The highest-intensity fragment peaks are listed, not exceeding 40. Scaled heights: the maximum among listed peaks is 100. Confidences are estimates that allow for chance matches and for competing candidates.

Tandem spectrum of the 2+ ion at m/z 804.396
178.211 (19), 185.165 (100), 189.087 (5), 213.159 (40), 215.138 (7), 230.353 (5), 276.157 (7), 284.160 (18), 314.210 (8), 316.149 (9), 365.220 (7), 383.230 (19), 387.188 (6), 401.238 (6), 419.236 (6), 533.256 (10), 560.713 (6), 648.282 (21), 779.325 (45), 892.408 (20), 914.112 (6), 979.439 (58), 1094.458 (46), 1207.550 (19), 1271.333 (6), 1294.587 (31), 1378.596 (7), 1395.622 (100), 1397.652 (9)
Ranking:
  VITSLDSLMDEQEK: 99%
Modified residues: none
Formula: C67H114N16O27S
Cleavages seen: 10 of 13
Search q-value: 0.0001
Taxon: Trichoplusia ni
Order not fixed by the main ion series: V1-I2, E11-Q12, E13-K14
Fragment matches: a2 185.165, TS internal 189.087, b2 213.159, IT internal 215.138, y2 276.157, b3 314.210, SLD internal 316.149, b4-H2O 383.230, y3-NH3 387.188, b4 401.238, y4 533.256, y5 648.282, y6 779.325, y7 892.408, y8 979.439, y9 1094.458, y10 1207.550, y11 1294.587, y12-NH3 1378.596, y12 1395.622

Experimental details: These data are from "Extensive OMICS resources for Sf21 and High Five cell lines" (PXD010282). Organisms in this study: Spodoptera frugiperda and Trichoplusia ni. Experimental condition: strain: High Five; material: cells; extract: tryptic peptides, high pH reversed-phase prefractionated; method: MaxQuant Andromeda peak list, HCD FTMS. Digested with trypsin. Note that fragments of known charge are reported as if singly charged.